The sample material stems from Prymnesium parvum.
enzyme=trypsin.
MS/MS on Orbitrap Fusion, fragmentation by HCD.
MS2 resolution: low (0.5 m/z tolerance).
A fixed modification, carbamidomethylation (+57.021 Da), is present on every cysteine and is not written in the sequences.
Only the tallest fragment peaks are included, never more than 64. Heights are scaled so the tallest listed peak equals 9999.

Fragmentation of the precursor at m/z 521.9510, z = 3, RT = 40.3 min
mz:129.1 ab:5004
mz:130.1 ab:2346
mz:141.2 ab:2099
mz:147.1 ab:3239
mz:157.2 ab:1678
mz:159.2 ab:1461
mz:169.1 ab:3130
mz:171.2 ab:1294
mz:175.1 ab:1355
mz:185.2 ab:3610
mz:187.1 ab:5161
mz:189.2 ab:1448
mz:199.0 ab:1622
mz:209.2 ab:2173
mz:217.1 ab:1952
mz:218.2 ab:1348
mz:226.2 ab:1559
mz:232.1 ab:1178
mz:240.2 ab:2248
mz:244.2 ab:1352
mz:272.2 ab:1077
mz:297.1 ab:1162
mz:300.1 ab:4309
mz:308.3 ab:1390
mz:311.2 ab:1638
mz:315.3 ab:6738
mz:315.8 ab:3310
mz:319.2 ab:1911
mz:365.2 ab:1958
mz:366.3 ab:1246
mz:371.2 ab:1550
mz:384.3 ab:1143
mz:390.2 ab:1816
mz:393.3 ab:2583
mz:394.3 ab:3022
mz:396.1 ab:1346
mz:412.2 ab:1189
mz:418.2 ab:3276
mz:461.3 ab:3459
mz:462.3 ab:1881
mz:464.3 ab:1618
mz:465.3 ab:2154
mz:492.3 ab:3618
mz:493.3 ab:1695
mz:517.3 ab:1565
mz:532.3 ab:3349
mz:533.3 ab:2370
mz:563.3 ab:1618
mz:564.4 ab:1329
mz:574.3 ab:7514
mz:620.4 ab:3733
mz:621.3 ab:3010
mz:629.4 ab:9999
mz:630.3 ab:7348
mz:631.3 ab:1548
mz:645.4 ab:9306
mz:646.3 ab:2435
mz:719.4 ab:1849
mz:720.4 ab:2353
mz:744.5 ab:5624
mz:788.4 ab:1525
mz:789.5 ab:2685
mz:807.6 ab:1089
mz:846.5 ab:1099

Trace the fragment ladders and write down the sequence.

Precursor m/z = 521.9510, charge = 3+, neutral mass = 1562.831 Da.

y-ion series, C-terminus onward, starting at 19.018 (water plus a proton):
y1 147.1: +128.1 = K/Q
y2 218.2: +71.1 = A
y3 319.2: +101.0 = T
y4 390.2: +71.0 = A
y5 461.3: +71.1 = A
y6 532.3: +71.0 = A
y7 629.4: +97.1 = P
Mass difference, last y ion to MH+: 934.4 = residues left unassigned

Beginning at a proton (1.007), read the b ions from the N-terminus:
b2 185.2: +184.2 = a mass that would fit A + L/I, or P + S
b4 393.3: +208.1 = a mass that would fit A + H
b5 492.3: +99.0 = V
b6 563.3: +71.0 = A
b7 620.4: +57.1 = G
b8 719.4: +99.0 = V

The complement of y 629.4 lies 216.0 from b 719.4: a mass that would fit D + T, or E + S

So far the sequence reads (184.2 Da)(208.1 Da)VAGV(216.0 Da)PAAATA(K/Q), with masses in place of the unread parts.

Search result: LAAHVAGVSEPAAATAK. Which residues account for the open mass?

- LA: calculated 184.121, observed 184.2
- AH: calculated 208.096, observed 208.1
- SE: calculated 216.075, observed 216.0
Peptide mass: 1562.842 Da (calculated).

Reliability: confident
Peaks accounted for: 129.1 y1-H2O, 147.1 y1, 157.2 a2, 185.2 b2, 218.2 y2, 315.3 y7^2, 319.2 y3, 365.2 a4, 390.2 y4, 393.3 b4, 461.3 y5, 492.3 b5, 532.3 y6, 563.3 b6, 620.4 b7, 629.4 y7, 719.4 b8